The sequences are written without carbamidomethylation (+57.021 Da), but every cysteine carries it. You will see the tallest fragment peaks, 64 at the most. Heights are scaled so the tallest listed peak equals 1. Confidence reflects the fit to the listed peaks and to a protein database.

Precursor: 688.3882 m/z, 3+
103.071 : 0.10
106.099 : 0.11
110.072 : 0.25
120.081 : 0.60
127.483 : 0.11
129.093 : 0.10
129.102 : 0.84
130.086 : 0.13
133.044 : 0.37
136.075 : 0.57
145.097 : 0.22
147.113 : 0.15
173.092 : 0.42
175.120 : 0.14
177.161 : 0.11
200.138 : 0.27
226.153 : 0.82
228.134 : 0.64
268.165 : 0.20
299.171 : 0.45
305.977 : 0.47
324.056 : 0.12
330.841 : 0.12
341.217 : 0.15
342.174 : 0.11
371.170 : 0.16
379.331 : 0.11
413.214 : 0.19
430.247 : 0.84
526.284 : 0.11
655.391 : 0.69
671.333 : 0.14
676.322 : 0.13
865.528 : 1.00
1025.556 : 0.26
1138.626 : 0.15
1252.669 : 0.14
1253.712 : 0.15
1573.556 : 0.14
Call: ATLNLNAINLCPLPKPWK [90%]
Modified residues: only the fixed ones
Molecular formula: C95H155N25O24S
Precursor error: +1.5 ppm
Matched intensity: 53%
Bonds covered: 8 of 17
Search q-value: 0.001
Protein match: Fructose-bisphosphate aldolase B (ALDOB, P05062)
Organism: Homo sapiens
Termini: one end was not made by the enzyme
Order taken from the database: A1-T2, L3-I8, P12-L13, P14-K15, P16-W17
Labelled peaks:
y_1-H2O 129.102
y_1-NH3 130.086
imm(C(cam)) 133.044
a_2 145.097
y_1 147.113
b_2 173.092
b_3-H2O 268.165
int. LNA 299.171
int. LNL 341.217
int. NLN 342.174
y_3-NH3 413.214
y_3 430.247
y_5 655.391
y_7 865.528
y_8 1025.556
y_9 1138.626
y_10 1252.669

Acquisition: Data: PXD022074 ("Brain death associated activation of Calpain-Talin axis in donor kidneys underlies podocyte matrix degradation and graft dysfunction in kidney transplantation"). The material is from Homo sapiens. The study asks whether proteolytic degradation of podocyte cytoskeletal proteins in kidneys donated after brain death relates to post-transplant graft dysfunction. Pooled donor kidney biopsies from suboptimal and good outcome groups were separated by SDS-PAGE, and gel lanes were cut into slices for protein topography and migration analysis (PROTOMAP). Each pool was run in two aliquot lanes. Sample details: run type: fraction series; material: kidney cortex biopsy, pooled; fraction: gel slice 15. Proteins were cut into peptides with trypsin. Data acquired on Q Exactive HF.